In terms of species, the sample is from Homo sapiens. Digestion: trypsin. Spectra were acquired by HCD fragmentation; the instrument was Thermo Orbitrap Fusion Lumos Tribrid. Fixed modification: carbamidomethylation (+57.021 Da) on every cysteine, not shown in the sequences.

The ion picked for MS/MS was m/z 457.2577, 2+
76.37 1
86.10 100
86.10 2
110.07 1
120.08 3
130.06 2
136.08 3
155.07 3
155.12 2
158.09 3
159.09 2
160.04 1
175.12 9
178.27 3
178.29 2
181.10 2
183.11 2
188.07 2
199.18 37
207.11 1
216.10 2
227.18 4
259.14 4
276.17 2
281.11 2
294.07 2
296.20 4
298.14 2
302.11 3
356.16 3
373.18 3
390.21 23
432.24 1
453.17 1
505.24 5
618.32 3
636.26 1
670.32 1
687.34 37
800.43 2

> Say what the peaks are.
175.12 is y1 +R; 276.17 is y2 +T; 687.34 is y6; 800.43 is y7 +L; 227.18 is b2 +LL; 158.09 is y1-NH3; 259.14 is y2-NH3; 373.18 is y3-H2O; 670.32 is y6-NH3; 199.18 is a2; 86.10 is immonium L/I

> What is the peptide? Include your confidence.
LLPQADTR (probable, 90%)